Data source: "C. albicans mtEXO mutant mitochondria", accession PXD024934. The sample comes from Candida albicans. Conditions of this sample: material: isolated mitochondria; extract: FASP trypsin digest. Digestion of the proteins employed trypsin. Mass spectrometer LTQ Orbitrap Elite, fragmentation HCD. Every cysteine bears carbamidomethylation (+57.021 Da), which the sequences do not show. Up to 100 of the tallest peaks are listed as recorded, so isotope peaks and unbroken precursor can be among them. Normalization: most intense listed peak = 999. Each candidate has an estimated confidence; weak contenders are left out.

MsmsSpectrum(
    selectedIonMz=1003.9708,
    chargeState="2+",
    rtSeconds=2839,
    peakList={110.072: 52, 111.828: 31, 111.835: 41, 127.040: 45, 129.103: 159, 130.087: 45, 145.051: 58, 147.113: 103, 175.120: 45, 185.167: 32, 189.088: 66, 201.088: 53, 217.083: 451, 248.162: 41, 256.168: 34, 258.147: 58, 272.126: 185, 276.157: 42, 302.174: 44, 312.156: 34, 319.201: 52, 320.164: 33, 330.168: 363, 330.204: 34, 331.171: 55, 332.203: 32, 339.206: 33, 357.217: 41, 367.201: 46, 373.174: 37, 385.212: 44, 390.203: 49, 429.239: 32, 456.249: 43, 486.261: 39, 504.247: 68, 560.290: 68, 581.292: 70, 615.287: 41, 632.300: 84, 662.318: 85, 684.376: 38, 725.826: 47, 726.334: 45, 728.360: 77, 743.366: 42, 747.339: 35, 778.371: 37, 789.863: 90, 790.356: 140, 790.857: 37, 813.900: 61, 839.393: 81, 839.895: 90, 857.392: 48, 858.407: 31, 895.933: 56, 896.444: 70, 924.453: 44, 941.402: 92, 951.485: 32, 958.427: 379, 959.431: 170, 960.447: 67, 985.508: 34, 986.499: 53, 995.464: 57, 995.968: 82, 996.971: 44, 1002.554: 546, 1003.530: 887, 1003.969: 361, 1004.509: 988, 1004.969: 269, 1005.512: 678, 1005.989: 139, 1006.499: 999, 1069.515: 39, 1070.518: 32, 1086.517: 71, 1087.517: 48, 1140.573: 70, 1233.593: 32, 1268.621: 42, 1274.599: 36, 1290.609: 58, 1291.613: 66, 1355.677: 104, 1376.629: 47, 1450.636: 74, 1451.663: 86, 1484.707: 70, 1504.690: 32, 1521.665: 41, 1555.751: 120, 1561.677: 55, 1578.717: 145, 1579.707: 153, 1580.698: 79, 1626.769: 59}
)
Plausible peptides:
* SEIVGACGFKPNDQNNEK (confidence 0.99)
Chemical formula: C83H131N25O31S | Theoretical neutral mass: 2005.9164 Da | Backbone bonds with an ion: 16 of 17 | Neutral mass: 2005.927 Da | Order taken from the database: P11-N12
Matched peaks:
- 147.113: y1
- 276.157: y2
- 390.203: y3
- 504.247: y4
- 632.300: y5
- 747.339: y6
- 958.427: y8
- 1086.517: y9
- 1233.593: y10
- 1290.609: y11
- 1450.636: y12
- 725.826: y12^2
- 1521.665: y13
- 1578.717: y14
- 789.863: y14^2
- 839.393: y15^2
- 895.933: y16^2
- 960.447: y17^2
- 217.083: b2
- 330.168: b3
- 429.239: b4
- 486.261: b5
- 129.103: y1-H2O
- 130.087: y1-NH3
- 258.147: y2-H2O
- 373.174: y3-NH3
- 615.287: y5-NH3
- 941.402: y8-NH3
- 1069.515: y9-NH3
- 1561.677: y14-NH3
- 312.156: b3-H2O
- 857.392: b16-H2O^2
- 189.088: a2
- 302.174: a3
- 995.464: prec-NH3^2
- 1003.969: prec^2
- 331.171: b3 isotope
- 726.334: y12^2 isotope
- 839.895: y15^2 isotope
- 959.431: y8 isotope
- 995.968: prec-NH3^2 isotope
- 1070.518: y9-NH3 isotope
- 1087.517: y9 isotope
- 1291.613: y11 isotope
- 1579.707: y14 isotope
- 1580.698: y14 2nd isotope